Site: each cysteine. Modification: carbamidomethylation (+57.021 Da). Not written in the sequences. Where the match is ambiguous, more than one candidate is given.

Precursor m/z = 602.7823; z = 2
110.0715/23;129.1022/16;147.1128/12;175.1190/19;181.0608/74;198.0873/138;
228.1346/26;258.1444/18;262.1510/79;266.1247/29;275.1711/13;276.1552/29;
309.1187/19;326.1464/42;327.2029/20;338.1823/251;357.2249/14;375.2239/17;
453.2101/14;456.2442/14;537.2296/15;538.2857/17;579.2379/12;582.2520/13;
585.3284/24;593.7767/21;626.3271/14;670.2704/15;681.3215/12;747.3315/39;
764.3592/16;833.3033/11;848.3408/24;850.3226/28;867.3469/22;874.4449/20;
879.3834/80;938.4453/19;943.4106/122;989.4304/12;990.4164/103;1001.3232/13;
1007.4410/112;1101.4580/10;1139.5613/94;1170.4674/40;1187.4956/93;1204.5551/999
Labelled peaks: 175.12 y1, 262.15 y2, 579.24 y5, 848.34 y8, 357.22 b3, 626.33 b6, 943.41 b9, 537.23 y10-H2O(2+), 593.78 precursor-H2O(2+), 1204.56 precursor
Possible identities: {"ISRPGDSDDSR": "90%"}
Modifications: none; Theoretical neutral mass: 1203.5480 Da; Precursor mass error: +1.7 ppm; Backbone bonds with an ion: 4 of 10; From protein: Heterogeneous nuclear ribonucleoprotein L (HNRNPL, P14866); Organism: Homo sapiens; Observed mass: 1203.550 Da; Stretches of unproven order: I1-R3, P4-D6, S7-D9

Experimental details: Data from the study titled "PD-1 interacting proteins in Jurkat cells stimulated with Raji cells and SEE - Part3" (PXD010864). The sample was obtained from Homo sapiens. The sample: strain: Jurkat T cells with Raji B cells; material: cell lysate; extract: Strep-Tactin affinity purification of PD-1 complexes. Digestion: trypsin. Note that the instrument was Orbitrap Fusion Lumos. Fragment m/z values are singly charged equivalents where a charge could be assigned, and as recorded otherwise.